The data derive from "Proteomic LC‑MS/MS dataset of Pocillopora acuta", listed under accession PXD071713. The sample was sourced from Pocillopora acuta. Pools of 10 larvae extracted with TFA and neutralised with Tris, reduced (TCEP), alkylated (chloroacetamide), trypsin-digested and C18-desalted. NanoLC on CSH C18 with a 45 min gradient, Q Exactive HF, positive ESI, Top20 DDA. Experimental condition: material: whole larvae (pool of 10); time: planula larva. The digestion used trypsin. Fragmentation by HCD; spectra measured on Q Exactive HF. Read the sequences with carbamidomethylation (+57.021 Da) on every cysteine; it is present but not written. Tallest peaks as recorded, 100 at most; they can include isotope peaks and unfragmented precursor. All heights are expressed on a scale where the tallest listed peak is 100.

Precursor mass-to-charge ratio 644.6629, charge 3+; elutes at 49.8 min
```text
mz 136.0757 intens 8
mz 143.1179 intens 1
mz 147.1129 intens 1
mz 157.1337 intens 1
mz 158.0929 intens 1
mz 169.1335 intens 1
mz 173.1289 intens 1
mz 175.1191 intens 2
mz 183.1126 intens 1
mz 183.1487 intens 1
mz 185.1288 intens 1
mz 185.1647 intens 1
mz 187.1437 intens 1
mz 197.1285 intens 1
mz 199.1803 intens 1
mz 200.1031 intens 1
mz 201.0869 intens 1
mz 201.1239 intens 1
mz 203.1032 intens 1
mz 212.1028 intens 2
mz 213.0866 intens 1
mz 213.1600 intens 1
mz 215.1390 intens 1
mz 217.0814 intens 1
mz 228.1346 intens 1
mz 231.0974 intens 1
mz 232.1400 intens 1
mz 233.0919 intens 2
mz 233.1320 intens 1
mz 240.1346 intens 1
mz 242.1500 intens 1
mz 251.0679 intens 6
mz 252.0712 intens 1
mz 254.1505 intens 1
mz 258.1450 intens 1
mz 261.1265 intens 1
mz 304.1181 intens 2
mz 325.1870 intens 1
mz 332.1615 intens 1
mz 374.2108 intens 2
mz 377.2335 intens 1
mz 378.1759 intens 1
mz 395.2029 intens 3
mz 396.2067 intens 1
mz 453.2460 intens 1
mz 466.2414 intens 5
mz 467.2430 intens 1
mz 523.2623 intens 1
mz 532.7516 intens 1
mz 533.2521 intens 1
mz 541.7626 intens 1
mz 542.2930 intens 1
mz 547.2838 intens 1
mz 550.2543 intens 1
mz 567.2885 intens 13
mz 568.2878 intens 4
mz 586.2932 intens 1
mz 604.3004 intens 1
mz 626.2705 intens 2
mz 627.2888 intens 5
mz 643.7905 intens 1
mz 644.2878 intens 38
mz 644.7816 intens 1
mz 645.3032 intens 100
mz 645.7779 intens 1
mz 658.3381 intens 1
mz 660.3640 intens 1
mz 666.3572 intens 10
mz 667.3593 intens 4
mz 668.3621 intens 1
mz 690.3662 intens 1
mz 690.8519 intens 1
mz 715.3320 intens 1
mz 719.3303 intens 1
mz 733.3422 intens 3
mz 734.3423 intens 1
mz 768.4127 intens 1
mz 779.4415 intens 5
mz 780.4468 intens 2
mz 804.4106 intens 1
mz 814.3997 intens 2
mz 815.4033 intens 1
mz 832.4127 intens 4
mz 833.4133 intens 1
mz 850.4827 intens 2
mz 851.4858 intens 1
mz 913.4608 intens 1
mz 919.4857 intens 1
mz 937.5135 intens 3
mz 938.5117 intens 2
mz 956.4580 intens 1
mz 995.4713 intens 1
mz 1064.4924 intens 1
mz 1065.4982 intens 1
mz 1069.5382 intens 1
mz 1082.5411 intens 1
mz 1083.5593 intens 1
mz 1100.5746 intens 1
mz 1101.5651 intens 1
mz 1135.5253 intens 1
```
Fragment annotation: 136.0757 is imm Y; 157.1337 is internal AL-CO; 158.0929 is y1-NH3; 173.1289 is internal VT-CO; 175.1191 is y1; 183.1126 is internal VT-H2O; 185.1288 is internal AL; 185.1647 is internal LV-CO; 187.1437 is internal LT-CO; 197.1285 is b2-CH4SO; 201.1239 is internal VT; 203.1032 is internal TE-CO; 213.0866 is internal TE-H2O; 213.1600 is internal LV; 215.1390 is internal LT; 231.0974 is internal TE; 232.1400 is y2; 233.1320 is a2; 261.1265 is b2; 374.2108 is b3; 378.1759 is y3-NH3; 395.2029 is y3; 396.2067 is y3 13C; 466.2414 is y4; 467.2430 is y4 13C; 567.2885 is y5; 568.2878 is y5 13C; 586.2932 is b5-H2O; 604.3004 is b5; 666.3572 is y6; 667.3593 is y6 13C; 668.3621 is y6 13C2; 715.3320 is b6-H2O; 733.3422 is b6; 734.3423 is b6 13C; 768.4127 is b7-CH4SO; 779.4415 is y7; 780.4468 is y7 13C; 814.3997 is b7-H2O; 815.4033 is b7-H2O 13C; 832.4127 is b7; 833.4133 is b7 13C; 850.4827 is y8; 851.4858 is y8 13C; 937.5135 is y9; 938.5117 is y9 13C; 995.4713 is b8; 1064.4924 is b9-H2O; 1065.4982 is b9-H2O 13C; 1100.5746 is y10; 1135.5253 is b10-H2O
Best candidate: M(ox)LLTEEVYSALVTAYGR [99%]
Molecular formula: C86H138N20O28S
Calculated mass: 1930.9710 Da
Precursor mass error: -2.1 ppm
Explained intensity: 36%
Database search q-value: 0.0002
Precursor neutral mass: 1930.967 Da